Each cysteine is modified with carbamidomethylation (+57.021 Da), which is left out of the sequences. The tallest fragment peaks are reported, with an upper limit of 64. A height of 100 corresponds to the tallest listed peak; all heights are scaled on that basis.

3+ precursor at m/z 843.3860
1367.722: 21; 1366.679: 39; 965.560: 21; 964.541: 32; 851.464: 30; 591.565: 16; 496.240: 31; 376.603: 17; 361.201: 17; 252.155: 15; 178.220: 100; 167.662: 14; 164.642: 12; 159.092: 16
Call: GTGQSDDSDIWDDTALIK[+114.0429]AYDK (prob. 60%)
Observed mass: 2527.136 Da
Identified fragments:
| m/z | ion |
|---|---|
| 159.092 | W immonium |
| 496.240 | y_4 |
| 851.464 | y_6 |
| 964.541 | y_7 |
| 1366.679 | y_11 |

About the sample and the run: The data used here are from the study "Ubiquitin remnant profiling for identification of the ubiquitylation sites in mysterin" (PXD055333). Material from Homo sapiens was analysed. The sample: strain: HEK293T; material: cells; genotype: mysterin RING finger and RZ finger mutant (H4014N/H4509A) overexpression; extract: K-ε-GG ubiquitin remnant peptide enrichment. The digesting enzyme was trypsin. Spectra from Orbitrap Fusion Lumos, fragmentation method HCD.